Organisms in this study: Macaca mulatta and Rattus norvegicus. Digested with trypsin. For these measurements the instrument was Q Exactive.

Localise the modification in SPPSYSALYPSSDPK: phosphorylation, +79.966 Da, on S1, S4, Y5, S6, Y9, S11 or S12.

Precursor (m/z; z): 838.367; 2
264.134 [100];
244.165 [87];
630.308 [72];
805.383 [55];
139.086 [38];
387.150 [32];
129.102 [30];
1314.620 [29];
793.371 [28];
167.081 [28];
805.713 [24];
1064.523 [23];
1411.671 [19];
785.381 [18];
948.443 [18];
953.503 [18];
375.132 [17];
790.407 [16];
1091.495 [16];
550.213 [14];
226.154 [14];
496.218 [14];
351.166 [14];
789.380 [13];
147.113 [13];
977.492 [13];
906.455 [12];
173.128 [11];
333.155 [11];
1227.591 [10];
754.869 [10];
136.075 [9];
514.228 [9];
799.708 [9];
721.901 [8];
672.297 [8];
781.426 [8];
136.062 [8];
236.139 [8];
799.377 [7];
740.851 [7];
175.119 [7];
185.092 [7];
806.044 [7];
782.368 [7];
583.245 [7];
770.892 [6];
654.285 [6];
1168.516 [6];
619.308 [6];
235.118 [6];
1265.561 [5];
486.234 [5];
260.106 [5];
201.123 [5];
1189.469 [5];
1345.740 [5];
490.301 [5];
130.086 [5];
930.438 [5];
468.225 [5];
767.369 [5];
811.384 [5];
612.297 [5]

Take y14^2 at 754.869, y12 at 1314.620 and y13 at 1411.671: this evidence fits S1 and not S4. The observation of y11 at 1227.591, y12 at 1314.620 and y13 at 1411.671 is consistent with S1 and inconsistent with Y5. When tested against y10 at 1064.523, y12 at 1314.620 and y13 at 1411.671, the placement at S1 holds and the placement at S6 does not. Modified at S1: S(ph)PPSYSALYPSSDPK.

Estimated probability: 99%
Fragment ions: b3-H3PO4 = 264.134, y2 = 244.165, y6 = 630.308, internal PSSD = 387.150, y1-H2O = 129.102, y12 = 1314.620, y7 = 793.371, b2-H3PO4 = 167.081, y10 = 1064.523, y13 = 1411.671, b8-H3PO4 = 785.381, b9-H3PO4 = 948.443, y2-H2O = 226.154, b4-H3PO4 = 351.166, parent-H3PO4^2 = 789.380, y1 = 147.113, y9 = 977.492, y8 = 906.455, y11 = 1227.591, y14^2 = 754.869, imm(Y) = 136.075, b5-H3PO4 = 514.228, b7-H3PO4 = 672.297, internal PS = 185.092, internal PSYSAL = 619.308, y1-NH3 = 130.086, y6-H2O = 612.297